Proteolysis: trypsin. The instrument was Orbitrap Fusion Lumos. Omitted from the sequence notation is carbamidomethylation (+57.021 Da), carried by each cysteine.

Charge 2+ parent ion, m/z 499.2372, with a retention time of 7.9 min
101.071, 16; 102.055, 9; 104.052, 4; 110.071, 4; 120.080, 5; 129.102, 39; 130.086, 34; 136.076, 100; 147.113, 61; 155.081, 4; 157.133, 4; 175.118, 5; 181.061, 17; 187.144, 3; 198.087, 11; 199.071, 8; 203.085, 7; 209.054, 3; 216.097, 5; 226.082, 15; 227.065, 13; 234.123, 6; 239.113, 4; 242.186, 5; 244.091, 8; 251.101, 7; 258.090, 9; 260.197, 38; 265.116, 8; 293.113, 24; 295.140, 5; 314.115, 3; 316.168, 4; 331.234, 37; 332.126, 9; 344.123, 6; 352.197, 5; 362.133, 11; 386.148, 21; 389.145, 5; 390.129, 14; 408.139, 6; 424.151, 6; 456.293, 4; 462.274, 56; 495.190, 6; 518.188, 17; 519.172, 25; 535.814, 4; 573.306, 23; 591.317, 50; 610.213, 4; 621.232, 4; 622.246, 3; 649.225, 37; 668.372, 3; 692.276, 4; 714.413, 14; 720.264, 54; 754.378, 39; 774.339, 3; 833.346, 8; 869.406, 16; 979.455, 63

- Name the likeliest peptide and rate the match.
  QDYEMALK
Assignment confidence: 0.99

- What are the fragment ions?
    147.113 y1
  260.197 y2
  331.234 y3
  462.274 y4
  591.317 y5
  754.378 y6
  869.406 y7
  244.091 b2
  129.102 y1-18
  130.086 y1-17
  242.186 y2-18
  573.306 y5-18
  226.082 b2-18
  227.065 b2-17
  389.145 b3-18
  390.129 b3-17
  518.188 b4-18
  519.172 b4-17
  649.225 b5-18
  720.264 b6-18
  833.346 b7-18
  101.071 a1
  216.097 a2
  203.085 internal-MA
  265.116 internal-YE-28
  293.113 internal-YE
  314.115 internal-EMA-18
  316.168 internal-MAL
  332.126 internal-EMA
  408.139 internal-DYE
  424.151 internal-YEM
  495.190 internal-YEMA
  102.055 Imm-E
  104.052 Imm-M
  136.076 Imm-Y

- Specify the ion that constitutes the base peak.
  That peak, m/z 136.076, is Imm-Y: the immonium ion of tyrosine.

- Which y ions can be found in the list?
  y1, y2, y3, y4, y5, y6 and y7.

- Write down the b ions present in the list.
  b2.

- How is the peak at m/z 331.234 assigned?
  The identity of the m/z 331.234 peak is y3: the last 3 residues (ALK), charge 1+.